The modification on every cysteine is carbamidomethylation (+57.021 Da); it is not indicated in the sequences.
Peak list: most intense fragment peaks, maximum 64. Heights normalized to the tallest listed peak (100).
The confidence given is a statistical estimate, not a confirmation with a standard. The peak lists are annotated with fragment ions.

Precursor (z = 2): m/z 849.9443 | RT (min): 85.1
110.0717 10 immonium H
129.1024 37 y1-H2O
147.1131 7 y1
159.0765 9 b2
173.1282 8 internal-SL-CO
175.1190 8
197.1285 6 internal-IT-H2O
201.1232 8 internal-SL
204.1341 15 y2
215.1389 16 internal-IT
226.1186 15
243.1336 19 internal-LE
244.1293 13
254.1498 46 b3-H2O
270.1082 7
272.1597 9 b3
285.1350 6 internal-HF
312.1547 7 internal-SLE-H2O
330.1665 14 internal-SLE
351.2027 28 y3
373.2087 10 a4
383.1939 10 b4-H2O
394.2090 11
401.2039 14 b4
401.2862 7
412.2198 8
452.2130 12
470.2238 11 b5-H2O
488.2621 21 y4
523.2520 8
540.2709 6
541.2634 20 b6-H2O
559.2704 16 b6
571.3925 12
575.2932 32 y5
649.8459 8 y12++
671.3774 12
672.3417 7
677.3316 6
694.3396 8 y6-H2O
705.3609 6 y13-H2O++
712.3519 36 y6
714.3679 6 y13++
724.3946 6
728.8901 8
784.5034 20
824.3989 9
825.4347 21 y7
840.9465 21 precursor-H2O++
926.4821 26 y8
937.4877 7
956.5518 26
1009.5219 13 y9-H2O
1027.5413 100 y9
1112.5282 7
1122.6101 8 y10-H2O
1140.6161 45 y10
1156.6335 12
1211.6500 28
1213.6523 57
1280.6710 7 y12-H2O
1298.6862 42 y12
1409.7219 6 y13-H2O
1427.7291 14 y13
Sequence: ASLESAITTLHSHFGK
Assignment confidence: high, 99%
Next best: none close
Intensity explained: 70%; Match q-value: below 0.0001; Protein: Flagellin modification protein A (HCBAA847_1173, A0AAI8MMS7); Location: 74-89; Protein's organism: Helicobacter cinaedi

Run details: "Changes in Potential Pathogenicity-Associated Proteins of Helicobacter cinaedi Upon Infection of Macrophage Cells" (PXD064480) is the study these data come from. The material is from Helicobacter cinaedi CCUG 18818 = ATCC BAA-847. Experimental condition: strain: ATCC BAA-847. Protease: trypsin. Acquired on Q Exactive HF.